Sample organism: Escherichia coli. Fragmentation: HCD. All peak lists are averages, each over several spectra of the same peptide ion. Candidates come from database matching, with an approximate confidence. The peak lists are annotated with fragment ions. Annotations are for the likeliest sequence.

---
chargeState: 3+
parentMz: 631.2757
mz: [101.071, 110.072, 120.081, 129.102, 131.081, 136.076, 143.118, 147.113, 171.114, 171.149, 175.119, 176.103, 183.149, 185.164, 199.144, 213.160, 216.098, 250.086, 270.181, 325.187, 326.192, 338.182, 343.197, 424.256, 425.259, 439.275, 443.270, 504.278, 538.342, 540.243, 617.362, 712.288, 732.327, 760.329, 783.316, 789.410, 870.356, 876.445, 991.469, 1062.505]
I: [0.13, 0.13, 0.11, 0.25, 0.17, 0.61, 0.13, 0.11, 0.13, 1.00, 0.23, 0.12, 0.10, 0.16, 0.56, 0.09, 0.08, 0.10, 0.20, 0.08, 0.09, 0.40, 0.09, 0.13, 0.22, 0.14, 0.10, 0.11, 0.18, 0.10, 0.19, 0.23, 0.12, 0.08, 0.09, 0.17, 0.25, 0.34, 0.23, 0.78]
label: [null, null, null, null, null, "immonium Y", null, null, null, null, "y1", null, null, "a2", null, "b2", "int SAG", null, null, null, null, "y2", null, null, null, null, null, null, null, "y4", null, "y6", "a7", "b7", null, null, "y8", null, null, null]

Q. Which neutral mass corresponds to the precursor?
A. (m/z − 1.00728) × 3 = 1890.805 Da.

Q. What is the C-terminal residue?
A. R = arginine.

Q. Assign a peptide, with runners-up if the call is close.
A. IVTC[+57.0215]DGNVYSAGDSDYR (99%)

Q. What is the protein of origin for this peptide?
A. Glutaminase 1 (glsA1, P77454), residues 45 to 61.

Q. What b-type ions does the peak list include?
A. b2 and b7.

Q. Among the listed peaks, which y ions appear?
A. y1, y2, y4, y6 and y8.